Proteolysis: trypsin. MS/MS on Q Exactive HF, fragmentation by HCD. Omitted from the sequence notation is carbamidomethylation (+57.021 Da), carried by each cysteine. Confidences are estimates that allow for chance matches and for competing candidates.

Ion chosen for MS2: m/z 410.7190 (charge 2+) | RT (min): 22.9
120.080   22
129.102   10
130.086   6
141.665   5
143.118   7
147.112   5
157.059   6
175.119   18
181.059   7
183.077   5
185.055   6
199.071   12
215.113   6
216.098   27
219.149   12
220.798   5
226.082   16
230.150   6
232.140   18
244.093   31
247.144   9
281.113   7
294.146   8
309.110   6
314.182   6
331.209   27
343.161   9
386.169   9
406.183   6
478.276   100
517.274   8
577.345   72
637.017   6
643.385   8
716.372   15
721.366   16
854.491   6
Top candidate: NEVFVGR, secure, 99%
Modifications: none
Calculated mass: 819.4239 Da
Intensity explained: 68%
Bond coverage: 5 of 6
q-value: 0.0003
Precursor neutral mass: 819.423 Da
Order not fixed by the main ion series: N1-E2
Fragment ions:
120.080,F immonium
175.119,y1
215.113,y2-17
216.098,a2
219.149,int(VF-28)
226.082,b2-18
232.140,y2
244.093,b2
247.144,int(VF)
314.182,y3-17
331.209,y3
343.161,b3
478.276,y4
577.345,y5